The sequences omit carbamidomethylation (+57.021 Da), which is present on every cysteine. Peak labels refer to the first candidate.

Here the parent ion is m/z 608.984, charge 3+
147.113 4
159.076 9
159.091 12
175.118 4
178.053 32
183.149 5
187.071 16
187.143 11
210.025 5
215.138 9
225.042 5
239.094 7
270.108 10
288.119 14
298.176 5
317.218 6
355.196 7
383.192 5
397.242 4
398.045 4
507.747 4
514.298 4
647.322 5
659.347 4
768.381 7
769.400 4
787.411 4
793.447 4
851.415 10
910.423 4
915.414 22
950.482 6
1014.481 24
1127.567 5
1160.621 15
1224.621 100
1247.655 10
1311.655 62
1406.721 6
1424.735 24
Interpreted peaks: y1+ 147.113 | y3+ 317.218 | y7+ 768.381 | y8+ 915.414 | y9+ 1014.481 | y9++ 507.747 | y10+ 1127.567 | y11+ 1224.621 | y12+ 1311.655 | y13+ 1424.735 | b2+ 187.071 | b3+ 288.119 | y8-CH4SO+ 851.415 | y9-CH4SO+ 950.482 | y11-CH4SO+ 1160.621 | y12-CH4SO+ 1247.655 | y12-H2O++ 647.322 | y13-H2O+ 1406.721 | b3-H2O+ 270.108 | b4-H2O+ 383.192 | b8-H2O+ 793.447 | a2+ 159.076 | TL-CO internal 187.143 | TL internal 215.138 | LSP internal 298.176 | SPLV internal 397.242
Likeliest peptide: GETLLSPLVM[Oxidation]CGPHGLK
Assignment confidence: firm
Not ruled out: -
Explained intensity: 80%
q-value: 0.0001
From protein: Tight junction protein 1 (Tjp1, P39447)
Position in protein: 1687-1703
Taxon: Mus musculus

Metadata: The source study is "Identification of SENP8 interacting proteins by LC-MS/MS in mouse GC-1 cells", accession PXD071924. The sample analysed here came from Mus musculus. The sample: strain: GC-1 spermatogonial cell line; material: cell lysate; genotype: Flag-SENP8 overexpression; extract: anti-Flag immunoprecipitation, in-gel digest. The sample was digested using trypsin. Instrument | Orbitrap Fusion Lumos. These are deconvoluted peaks, so an ion of higher charge, the precursor included, can appear at its 1+ m/z.